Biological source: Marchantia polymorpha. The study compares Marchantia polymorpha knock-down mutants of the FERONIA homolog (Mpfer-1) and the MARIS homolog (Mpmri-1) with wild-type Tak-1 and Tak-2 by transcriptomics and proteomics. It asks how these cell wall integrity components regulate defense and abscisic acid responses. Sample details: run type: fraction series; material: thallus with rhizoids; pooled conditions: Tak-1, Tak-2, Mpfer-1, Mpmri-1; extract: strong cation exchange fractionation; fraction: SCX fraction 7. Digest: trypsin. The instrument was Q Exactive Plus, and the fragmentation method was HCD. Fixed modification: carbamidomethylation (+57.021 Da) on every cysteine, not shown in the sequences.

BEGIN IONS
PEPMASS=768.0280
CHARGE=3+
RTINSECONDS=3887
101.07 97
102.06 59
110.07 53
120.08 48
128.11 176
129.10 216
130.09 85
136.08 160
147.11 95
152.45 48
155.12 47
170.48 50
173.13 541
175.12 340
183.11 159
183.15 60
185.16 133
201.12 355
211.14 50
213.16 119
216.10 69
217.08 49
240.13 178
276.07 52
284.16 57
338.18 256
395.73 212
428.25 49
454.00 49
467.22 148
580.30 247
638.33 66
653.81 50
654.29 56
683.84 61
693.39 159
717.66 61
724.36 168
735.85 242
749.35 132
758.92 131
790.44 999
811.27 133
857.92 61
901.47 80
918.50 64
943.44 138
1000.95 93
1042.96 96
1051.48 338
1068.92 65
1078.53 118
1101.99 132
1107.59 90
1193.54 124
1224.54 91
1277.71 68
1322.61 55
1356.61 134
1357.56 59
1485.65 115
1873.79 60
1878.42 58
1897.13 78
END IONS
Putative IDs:
1. VTTDGNTKEYDCQPLLEYR, 0.99
Formula: C98H152N26O36S
Calculated mass: 2301.0583 Da
Intensity explained: 65%
Protein match: Vacuolar proton pump subunit B (Mp_5g10970, A0AAF6BH44)
Location: 2-20
Organism: Marchantia polymorpha
Ion assignments: imm. Q at 101.07; imm. E at 102.06; imm. Y at 136.08; a2 at 173.13; y1 at 175.12; b2-H2O at 183.11; internal PL-CO at 183.15; b2 at 201.12; internal PL at 211.14; internal NT at 216.10; internal TD at 217.08; internal DC at 276.07; b3-H2O at 284.16; y2 at 338.18; y6(2+) at 395.73; y3 at 467.22; y4 at 580.30; y5 at 693.39; y6 at 790.44; y13(2+) at 857.92; y7-NH3 at 901.47; y7 at 918.50; y15(2+) at 943.44; y16(2+) at 1000.95; y17-NH3(2+) at 1042.96; y17(2+) at 1051.48; y8 at 1078.53; y18(2+) at 1101.99; y9 at 1193.54; b11 at 1224.54; y10 at 1356.61; y11 at 1485.65